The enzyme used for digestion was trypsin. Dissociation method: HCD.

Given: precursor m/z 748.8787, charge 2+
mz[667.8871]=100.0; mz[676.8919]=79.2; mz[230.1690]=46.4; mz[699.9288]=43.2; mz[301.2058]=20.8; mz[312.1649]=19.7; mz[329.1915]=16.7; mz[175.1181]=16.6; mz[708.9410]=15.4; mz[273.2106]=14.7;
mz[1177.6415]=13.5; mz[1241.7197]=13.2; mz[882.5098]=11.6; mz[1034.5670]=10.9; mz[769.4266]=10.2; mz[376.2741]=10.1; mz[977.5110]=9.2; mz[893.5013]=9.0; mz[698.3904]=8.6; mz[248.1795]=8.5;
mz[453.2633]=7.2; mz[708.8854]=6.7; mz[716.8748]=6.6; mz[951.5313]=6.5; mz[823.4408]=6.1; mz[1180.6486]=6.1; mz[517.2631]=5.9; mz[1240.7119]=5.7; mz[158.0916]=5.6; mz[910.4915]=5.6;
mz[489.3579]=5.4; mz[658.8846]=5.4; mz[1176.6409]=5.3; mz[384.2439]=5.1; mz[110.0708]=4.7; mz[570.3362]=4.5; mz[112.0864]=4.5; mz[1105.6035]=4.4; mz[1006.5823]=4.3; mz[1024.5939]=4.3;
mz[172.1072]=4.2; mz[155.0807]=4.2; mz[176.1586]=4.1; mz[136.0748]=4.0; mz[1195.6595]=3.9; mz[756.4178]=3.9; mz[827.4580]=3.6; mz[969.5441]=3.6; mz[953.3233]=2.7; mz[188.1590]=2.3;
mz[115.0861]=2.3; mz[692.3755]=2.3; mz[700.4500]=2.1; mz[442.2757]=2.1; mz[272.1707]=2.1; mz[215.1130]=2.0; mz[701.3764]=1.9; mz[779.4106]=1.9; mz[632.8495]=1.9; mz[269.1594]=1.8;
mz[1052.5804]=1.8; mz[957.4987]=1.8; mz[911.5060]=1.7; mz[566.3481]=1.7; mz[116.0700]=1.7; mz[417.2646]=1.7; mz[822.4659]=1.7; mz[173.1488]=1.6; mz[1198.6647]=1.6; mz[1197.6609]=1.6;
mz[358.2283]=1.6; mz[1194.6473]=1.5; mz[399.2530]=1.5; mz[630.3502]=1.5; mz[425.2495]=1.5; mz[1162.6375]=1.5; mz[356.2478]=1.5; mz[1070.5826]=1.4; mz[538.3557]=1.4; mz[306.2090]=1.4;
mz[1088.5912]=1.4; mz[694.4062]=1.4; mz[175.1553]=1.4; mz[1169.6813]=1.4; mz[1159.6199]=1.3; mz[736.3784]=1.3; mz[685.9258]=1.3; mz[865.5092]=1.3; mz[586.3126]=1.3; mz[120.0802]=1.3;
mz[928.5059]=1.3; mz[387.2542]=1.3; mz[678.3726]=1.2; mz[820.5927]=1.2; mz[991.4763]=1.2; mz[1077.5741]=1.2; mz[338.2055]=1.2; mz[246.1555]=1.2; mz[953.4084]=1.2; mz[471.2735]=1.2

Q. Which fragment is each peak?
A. 175.1181: y1 +R, 329.1915: y3 +PG, 442.2757: y4 +L, 570.3362: y6 +GA, 698.3904: y8 +GA, 769.4266: y9 +A, 882.5098: y10 +L, 301.2058: b1 +(tmt)-A, 158.0916: y1-NH3, 215.1130: y2-NH3, 312.1649: y3-NH3, 425.2495: y4-NH3, 951.5313: y11-H3PO4, 384.2439: b2-CH4SO, 517.2631: b3-H3PO4, 630.3502: b4-H3PO4, 701.3764: b5-H3PO4, 957.4987: b9-H3PO4, 991.4763: b9-CH4SO, 1070.5826: b10-H3PO4, 273.2106: a1, 716.8748: precursor-CH4SO++, 112.0864: imm R-NH3, 230.1690: whole tag

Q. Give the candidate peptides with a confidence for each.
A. (tmt)-AM(ox)S(ph)LAGAGALPGR
Est. probability: 99%
Not ruled out: none

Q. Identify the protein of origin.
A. Uncharacterized protein (CHLRE_06g308000v5, A0A2K3DRH4), residues 922 to 934.